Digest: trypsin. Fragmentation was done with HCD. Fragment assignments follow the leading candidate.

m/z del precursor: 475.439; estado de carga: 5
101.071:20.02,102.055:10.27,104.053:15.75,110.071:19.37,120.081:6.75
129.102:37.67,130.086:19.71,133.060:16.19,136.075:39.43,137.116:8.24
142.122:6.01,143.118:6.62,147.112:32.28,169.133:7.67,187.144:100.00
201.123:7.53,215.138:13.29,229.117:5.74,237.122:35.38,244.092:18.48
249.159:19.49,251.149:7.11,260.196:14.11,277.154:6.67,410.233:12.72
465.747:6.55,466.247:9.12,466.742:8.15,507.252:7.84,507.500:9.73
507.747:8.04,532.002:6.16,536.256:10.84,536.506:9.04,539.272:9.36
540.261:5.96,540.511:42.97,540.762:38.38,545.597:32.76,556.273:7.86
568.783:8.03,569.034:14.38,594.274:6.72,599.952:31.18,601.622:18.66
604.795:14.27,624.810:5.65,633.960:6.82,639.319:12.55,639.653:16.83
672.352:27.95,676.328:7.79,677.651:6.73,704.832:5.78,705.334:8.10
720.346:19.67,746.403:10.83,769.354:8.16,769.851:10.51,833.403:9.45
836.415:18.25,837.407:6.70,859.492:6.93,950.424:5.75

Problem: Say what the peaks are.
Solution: 187.14 is a2 | 129.10 is y1-H2O | 147.11 is y1 | 101.07 is imm Q | 130.09 is y1-NH3 | 720.35 is y17+++ | 110.07 is imm H | 601.62 is y14+++ | 639.65 is y15+++ isotope | 104.05 is imm M | 604.80 is y9++ | 260.20 is y2 | 215.14 is b2 | 410.23 is y6++ | 639.32 is y15+++ | 769.85 is y12++ isotope | 102.06 is imm E | 833.40 is y13++ | 539.27 is y8++ | 769.35 is y12++ | 705.33 is b17+++ | 465.75 is y7-H2O++ | 704.83 is y11++

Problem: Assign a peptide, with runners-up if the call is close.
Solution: TIDQIHKEAEMEEHREHIK - firm

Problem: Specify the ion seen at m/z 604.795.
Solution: At m/z 604.795: y9++, corresponding to the last 9 residues (MEEHREHIK), charge 2+.

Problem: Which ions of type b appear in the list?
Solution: b2 and b17.